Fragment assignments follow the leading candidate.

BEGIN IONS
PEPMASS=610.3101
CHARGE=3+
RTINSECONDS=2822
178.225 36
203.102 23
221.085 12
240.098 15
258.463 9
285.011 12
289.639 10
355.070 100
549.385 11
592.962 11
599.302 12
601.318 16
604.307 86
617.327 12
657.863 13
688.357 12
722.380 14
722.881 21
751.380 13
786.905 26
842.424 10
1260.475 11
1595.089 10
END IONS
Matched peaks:
| m/z | ion |
|---|---|
| 617.33 | y5 |
| 688.36 | y6 |
| 601.32 | y9++ |
| 657.86 | y10++ |
| 722.38 | y11++ |
| 786.91 | y12++ |
| 842.42 | y13-NH3++ |
| 240.10 | b2-NH3 |
| 604.31 | prec-H2O+++ |
| 722.88 | y11++ isotope |
Proposed peptide: QQEELDRK[+114.0429]AAELER, probability 90%
Mods: a diglycine remnant of ubiquitin on K8
Calculated mass: 1827.9075 Da
Precursor mass error: +0.5 ppm
Matched intensity: 46%
Backbone bonds with an ion: 6 of 13
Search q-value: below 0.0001
Protein match: Secretory carrier-associated membrane protein 2 (SCAMP2, O15127)
Observed mass: 1827.908 Da
Order not fixed by the main ion series: D6-K8, A10-R14

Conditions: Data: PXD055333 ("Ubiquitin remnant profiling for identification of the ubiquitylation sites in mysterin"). Source organism: Homo sapiens. Sample details: strain: HEK293T; material: cells; genotype: mysterin wild type overexpression; extract: K-ε-GG ubiquitin remnant peptide enrichment. Proteolysis: trypsin. Instrument = Orbitrap Fusion Lumos; fragmentation = HCD.